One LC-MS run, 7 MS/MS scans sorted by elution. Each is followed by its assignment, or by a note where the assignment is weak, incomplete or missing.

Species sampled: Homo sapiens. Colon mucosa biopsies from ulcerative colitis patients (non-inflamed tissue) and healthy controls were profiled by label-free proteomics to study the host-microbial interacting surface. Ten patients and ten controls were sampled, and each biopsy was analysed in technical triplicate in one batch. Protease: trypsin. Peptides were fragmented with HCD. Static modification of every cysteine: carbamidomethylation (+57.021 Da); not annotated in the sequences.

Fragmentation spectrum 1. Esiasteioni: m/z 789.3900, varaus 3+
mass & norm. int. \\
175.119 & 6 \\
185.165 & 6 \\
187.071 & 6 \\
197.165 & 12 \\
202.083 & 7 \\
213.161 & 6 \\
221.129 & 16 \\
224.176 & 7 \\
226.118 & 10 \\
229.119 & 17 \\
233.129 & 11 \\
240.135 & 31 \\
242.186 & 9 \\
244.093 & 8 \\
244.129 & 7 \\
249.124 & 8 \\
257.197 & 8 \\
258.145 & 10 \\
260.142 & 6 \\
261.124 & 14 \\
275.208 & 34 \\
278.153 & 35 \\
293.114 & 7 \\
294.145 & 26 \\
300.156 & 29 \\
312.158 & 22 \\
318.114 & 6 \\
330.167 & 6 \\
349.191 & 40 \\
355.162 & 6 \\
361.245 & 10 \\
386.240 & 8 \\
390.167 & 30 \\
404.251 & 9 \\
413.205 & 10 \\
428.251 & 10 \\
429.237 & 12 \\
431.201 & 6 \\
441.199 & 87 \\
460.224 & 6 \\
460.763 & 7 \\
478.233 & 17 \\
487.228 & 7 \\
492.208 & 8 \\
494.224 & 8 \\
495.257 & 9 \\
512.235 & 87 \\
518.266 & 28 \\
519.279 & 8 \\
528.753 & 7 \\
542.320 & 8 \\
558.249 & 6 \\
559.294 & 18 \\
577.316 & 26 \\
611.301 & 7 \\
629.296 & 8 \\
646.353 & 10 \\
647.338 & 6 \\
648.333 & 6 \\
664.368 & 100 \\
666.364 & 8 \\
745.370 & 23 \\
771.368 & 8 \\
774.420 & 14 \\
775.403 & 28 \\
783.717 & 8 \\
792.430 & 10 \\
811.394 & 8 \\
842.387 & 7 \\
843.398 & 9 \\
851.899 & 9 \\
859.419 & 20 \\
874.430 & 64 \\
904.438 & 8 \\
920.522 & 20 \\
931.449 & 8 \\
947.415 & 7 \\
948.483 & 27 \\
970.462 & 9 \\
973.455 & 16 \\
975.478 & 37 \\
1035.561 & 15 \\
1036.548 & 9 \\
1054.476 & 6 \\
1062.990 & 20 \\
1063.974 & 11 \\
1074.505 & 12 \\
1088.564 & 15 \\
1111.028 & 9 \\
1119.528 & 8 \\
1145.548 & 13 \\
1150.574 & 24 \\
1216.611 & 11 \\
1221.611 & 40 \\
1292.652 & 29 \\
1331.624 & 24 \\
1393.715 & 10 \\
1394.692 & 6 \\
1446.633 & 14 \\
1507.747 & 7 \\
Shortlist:
#1 KLGEMWNNTAADDKQPYEKK [99%]
Protein match: High mobility group protein B1 (HMGB1, P09429)
What each peak is: y2 (275.208) | y3 (404.251) | y5 (664.368) | y6 (792.430) | y7 (920.522) | y7++ (460.763) | y8 (1035.561) | y9 (1150.574) | y10 (1221.611) | y10++ (611.301) | y11 (1292.652) | y12 (1393.715) | y13 (1507.747) | y14++ (811.394) | y15++ (904.438) | y18++ (1062.990) | y19++ (1119.528) | b2 (242.186) | b4 (428.251) | b5 (559.294) | b6 (745.370) | b7 (859.419) | b8 (973.455) | b8++ (487.228) | b9 (1074.505) | b10 (1145.548) | b12 (1331.624) | b13 (1446.633) | b15++ (851.899) | y2-H2O (257.197) | y3-H2O (386.240) | y5-H2O (646.353) | y5-NH3 (647.338) | y6-H2O (774.420) | y6-NH3 (775.403) | y18-NH3++ (1054.476) | y19-NH3++ (1111.028) | b2-H2O (224.176) | b7-NH3 (842.387) | b8-H2O++ (478.233) | b9-H2O++ (528.753) | parent-NH3+++ (783.717) | GE internal (187.071) | QP internal (226.118) | PY-CO internal (233.129) | EK-H2O internal (240.135) | DK internal (244.129) | EK internal (258.145) | PY internal (261.124) | YE internal (293.114) | LGE internal (300.156) | GEM internal (318.114) | PYE internal (390.167) | PYEK internal (518.266)

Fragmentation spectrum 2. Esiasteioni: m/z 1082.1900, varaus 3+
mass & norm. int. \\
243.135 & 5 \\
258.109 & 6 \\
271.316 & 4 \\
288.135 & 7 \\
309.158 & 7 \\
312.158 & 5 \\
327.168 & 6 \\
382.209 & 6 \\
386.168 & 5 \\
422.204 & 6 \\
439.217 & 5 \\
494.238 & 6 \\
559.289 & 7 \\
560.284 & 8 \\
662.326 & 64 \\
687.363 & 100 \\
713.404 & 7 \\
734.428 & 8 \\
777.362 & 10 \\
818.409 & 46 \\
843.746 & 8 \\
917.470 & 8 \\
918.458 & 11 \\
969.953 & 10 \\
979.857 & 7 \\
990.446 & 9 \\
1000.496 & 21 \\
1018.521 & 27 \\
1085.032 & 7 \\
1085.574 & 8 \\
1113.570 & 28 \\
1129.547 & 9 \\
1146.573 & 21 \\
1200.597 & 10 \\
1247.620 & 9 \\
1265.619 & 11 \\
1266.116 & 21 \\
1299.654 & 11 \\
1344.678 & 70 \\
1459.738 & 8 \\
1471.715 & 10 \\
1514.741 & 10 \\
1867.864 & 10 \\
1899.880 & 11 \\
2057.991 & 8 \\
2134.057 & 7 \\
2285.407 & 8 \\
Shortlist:
#1 AADGPGDRFIIGESQAGEQPTQTVMPGQVMR via the M+1 peak [85%]
Protein match: Gephyrin (GPHN, Q9NQX3)
What each peak is: y6 (687.363) | y7 (818.409) | y8 (917.470) | y9 (1018.521) | y10 (1146.573) | y11 (1247.620) | y12 (1344.678) | b3 (258.109) | b10 (1000.496) | b11 (1113.570) | b13 (1299.654) | b15 (1514.741) | b19 (1899.880) | y10-NH3 (1129.547) | b20-NH3++ (990.446) | a11 (1085.574) | QPT-H2O internal (309.158) | QPT internal (327.168) | PGQV internal (382.209) | QAGE internal (386.168)

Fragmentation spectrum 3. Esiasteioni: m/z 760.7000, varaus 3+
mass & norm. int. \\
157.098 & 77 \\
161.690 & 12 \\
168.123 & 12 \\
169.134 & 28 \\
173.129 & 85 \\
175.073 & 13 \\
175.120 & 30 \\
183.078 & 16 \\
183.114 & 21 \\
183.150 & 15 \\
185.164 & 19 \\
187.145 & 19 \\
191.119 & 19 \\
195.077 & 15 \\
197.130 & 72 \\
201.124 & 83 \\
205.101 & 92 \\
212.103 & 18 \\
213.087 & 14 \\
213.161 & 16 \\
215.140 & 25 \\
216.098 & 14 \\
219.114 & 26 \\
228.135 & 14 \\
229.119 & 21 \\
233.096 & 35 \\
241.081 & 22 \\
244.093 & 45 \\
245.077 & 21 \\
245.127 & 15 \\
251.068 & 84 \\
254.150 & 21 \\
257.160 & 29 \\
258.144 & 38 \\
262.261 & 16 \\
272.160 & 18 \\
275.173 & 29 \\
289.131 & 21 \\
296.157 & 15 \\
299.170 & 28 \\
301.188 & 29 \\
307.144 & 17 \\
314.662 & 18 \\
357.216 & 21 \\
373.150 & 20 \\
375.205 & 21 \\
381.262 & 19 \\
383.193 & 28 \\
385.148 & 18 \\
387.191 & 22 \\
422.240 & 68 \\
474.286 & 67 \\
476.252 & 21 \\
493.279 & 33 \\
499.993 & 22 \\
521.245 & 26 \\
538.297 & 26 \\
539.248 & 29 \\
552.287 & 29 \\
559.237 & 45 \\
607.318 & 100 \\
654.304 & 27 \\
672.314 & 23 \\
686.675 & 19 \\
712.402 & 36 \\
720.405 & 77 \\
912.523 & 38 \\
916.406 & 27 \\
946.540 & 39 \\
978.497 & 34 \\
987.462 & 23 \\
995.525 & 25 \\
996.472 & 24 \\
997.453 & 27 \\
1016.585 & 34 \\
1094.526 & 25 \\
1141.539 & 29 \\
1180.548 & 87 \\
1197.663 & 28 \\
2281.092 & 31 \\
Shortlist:
#1 LSDQDLDQALSDEELNAFQK via the M+1 peak [90%]
Protein match: Mitochondrial Rho GTPase 2 (RHOT2, Q8IXI1)
What each peak is: y2 (275.173) | y3 (422.240) | y4 (493.279) | y5 (607.318) | y6 (720.405) | y8 (978.497) | y10 (1180.548) | b2 (201.124) | b5 (559.237) | b6 (672.314) | y2-H2O (257.160) | y2-NH3 (258.144) | y4-NH3 (476.252) | b2-H2O (183.114) | b6-H2O (654.304) | a2 (173.129) | ALS-H2O internal (254.150) | ALS internal (272.160) | LNA internal (299.170) | ALSD internal (387.191)

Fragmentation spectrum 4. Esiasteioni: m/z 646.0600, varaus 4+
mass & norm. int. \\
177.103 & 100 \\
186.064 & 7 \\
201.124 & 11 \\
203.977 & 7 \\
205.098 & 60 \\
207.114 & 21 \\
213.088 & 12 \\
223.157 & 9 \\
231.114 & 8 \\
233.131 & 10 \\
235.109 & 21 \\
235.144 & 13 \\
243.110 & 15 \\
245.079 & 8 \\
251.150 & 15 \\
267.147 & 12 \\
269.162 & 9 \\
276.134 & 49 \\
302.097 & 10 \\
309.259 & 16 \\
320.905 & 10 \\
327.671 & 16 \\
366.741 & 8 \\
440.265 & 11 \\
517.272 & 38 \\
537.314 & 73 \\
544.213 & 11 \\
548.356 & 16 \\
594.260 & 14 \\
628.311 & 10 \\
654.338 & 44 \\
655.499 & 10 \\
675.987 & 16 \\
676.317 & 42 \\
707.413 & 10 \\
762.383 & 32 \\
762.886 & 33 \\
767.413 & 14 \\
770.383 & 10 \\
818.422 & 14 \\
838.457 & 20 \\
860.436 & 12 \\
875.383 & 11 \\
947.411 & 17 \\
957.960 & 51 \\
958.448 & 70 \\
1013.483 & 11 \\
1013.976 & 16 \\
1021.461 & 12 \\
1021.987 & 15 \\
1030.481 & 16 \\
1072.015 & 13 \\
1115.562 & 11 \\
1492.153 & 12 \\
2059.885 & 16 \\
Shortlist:
#1 GFAYVQFEDVRDAEDALHNLDR via the M+1 peak [90%]
Protein match: Serine/arginine-rich splicing factor 10 (SRSF10, O75494)
What each peak is: y4 (517.272) | y5 (654.338) | y5++ (327.671) | y6 (767.413) | y7 (838.457) | y13++ (762.383) | y16++ (957.960) | y17++ (1021.987) | b2 (205.098) | b3 (276.134) | y17-NH3++ (1013.483) | a2 (177.103) | y13++ isotope (762.886) | y17-NH3++ isotope (1013.976)

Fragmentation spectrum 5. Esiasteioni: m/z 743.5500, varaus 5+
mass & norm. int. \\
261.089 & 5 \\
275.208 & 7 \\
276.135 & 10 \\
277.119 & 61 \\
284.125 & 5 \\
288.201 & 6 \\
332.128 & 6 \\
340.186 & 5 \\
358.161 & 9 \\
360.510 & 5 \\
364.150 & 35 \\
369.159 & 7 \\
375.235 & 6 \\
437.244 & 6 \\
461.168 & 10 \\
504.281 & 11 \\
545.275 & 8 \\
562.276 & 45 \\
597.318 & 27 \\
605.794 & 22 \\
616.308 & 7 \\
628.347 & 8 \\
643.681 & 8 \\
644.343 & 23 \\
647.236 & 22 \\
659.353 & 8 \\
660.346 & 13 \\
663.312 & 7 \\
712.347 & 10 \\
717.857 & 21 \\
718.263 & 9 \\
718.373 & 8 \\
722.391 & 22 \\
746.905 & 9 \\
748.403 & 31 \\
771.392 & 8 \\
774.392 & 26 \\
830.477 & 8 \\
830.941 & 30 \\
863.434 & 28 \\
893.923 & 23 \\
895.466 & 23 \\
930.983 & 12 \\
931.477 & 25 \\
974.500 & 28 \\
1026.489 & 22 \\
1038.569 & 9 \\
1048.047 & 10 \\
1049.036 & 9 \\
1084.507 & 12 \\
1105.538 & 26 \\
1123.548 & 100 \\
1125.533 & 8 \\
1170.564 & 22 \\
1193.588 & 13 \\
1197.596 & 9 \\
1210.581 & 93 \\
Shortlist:
#1 ADMEAEAPTFQALEDFSAELIDSGHHASPEIEKK [90%]
Protein match: Spectrin alpha chain, erythrocytic 1 (SPTA1, P02549)
What each peak is: y2 (275.208) | y7 (830.477) | y9 (1038.569) | y12++ (660.346) | y13++ (717.857) | y14++ (774.392) | y15++ (830.941) | y16++ (895.466) | y16+++ (597.318) | y17++ (930.983) | y18++ (974.500) | y19++ (1048.047) | y20++ (1105.538) | b6 (647.236) | b7 (718.263) | MEA internal (332.128) | LED internal (358.161) | PTFQA internal (545.275) | y17++ isotope (931.477)

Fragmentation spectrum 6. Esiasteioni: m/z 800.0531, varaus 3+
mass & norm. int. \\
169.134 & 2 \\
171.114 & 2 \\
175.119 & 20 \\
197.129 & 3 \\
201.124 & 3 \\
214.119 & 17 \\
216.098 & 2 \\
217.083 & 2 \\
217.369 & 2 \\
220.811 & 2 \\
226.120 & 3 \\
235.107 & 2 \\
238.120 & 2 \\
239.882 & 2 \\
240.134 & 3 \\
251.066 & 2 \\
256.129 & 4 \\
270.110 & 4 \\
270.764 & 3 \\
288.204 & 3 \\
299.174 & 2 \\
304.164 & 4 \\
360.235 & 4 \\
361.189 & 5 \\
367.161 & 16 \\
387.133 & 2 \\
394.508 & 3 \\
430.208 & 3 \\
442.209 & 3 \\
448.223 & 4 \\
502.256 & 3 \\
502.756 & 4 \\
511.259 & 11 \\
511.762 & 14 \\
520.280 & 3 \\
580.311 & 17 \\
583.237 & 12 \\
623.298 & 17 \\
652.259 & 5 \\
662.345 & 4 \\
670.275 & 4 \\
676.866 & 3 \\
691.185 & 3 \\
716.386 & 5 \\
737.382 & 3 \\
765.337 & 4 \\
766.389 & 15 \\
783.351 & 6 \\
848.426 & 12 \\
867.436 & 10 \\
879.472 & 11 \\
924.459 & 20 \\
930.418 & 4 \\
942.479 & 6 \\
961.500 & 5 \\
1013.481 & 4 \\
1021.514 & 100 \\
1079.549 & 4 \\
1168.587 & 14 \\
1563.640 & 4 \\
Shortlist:
#1 VNFSPPGDTN(deam)SLFPGTWYLER [90%]
#2 VNFSPPGDTNSLFPGTWYLER via the M+1 peak [5%]
Protein match: Hydroxymethylglutaryl-CoA synthase, mitochondrial (HMGCS2, P54868)
What each peak is (top candidate): y1 (175.119) | y2 (304.164) | y4 (580.311) | y5 (766.389) | y6 (867.436) | y7 (924.459) | y8 (1021.514) | y8++ (511.259) | y9 (1168.587) | b2 (214.119) | b3 (361.189) | b4 (448.223) | y8-H2O++ (502.256) | b4-H2O (430.208) | SL internal (201.124) | DT internal (217.083) | FS internal (235.107) | PGT-H2O internal (238.120) | PGT internal (256.129) | PGD internal (270.110) | PPGD internal (367.161) | PGTW internal (442.209) | PPGDTN(deam) internal (583.237) | y8-H2O++ isotope (502.756) | y8++ isotope (511.762)

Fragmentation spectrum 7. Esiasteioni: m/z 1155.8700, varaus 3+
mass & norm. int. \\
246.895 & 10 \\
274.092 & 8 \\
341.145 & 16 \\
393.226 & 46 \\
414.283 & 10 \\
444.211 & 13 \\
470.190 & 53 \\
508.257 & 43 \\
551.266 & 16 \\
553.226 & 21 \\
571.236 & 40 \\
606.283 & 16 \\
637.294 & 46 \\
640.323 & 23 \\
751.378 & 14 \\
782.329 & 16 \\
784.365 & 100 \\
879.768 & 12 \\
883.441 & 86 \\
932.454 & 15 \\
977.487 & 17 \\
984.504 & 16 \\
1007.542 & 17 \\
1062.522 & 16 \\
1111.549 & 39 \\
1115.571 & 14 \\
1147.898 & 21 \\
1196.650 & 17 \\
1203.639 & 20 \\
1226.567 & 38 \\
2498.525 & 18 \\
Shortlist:
#1 EVPENETPVDTNLIELDTNDDDIVFEDFAR via the M+1 peak [40%]
#2 EVPEN(deam)ETPVDTNLIELDTNDDDIVFEDFAR [10%]
What each peak is (top candidate): y3 (393.226) | y4 (508.257) | y5 (637.294) | y6 (784.365) | y7 (883.441) | y9 (1111.549) | y10 (1226.567) | b7-NH3 (782.329) | PEN internal (341.145) | DTNL internal (444.211) | PENE internal (470.190) | PENET internal (571.236)